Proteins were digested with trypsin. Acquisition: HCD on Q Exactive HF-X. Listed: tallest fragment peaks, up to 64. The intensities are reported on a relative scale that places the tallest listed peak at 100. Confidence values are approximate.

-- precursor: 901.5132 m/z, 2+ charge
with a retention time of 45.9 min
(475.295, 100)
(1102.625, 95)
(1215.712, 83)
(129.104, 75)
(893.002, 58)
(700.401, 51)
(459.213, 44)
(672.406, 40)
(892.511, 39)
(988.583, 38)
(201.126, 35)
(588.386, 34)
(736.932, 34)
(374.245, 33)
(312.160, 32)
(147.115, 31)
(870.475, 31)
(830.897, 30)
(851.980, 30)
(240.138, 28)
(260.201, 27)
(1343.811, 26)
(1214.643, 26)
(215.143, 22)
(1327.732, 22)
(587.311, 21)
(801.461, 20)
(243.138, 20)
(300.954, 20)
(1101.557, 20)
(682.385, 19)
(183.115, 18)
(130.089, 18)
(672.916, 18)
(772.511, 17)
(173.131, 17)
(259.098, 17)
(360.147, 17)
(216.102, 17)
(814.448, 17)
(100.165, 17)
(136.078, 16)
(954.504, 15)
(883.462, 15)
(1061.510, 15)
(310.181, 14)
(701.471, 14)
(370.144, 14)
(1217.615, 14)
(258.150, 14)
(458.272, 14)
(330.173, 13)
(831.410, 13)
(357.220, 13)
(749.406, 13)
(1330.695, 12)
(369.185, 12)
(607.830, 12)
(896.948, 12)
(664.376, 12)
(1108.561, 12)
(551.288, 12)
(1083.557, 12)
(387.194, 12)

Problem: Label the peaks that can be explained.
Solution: y1-H2O at 129.104; y1-NH3 at 130.089; y1 at 147.115; a2 at 173.131; b2-H2O at 183.115; b2 at 201.126; internal IT at 215.143; internal TN at 216.102; internal EK-H2O at 240.138; internal EK at 258.150; internal EE at 259.098; y2 at 260.201; b3-H2O at 312.160; b3 at 330.173; y3-NH3 at 357.220; internal TEE at 360.147; internal EEK-H2O at 369.185; y3 at 374.245; internal EEK at 387.194; y4-NH3 at 458.272; b4 at 459.213; y4 at 475.295; b10^2+ at 551.288; b5 at 587.311; y5 at 588.386; b11^2+ at 607.830; b12^2+ at 664.376; y12^2+ at 672.406; b6-H2O at 682.385; b6 at 700.401; y6 at 701.471; y13^2+ at 736.932; y7 at 772.511; y14^2+ at 801.461; b7 at 814.448; y15^2+ at 851.980; b8-H2O at 883.462; p-H2O^2+ at 892.511; p-NH3^2+ at 893.002; y9 at 988.583; b10-H2O at 1083.557; b10 at 1101.557; y10 at 1102.625; b11 at 1214.643; y11 at 1215.712; b12 at 1327.732; y12 at 1343.811

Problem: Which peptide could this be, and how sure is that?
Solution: VTEEKLNSEALITNLK
How sure: 99%
Other contenders: none in contention

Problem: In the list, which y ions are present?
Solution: y1, y2, y3, y4, y5, y6, y7, y9, y10, y11, y12, y13, y14 and y15.

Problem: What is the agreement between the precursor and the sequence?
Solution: The expected m/z is 901.4989, making the error +15.8 ppm.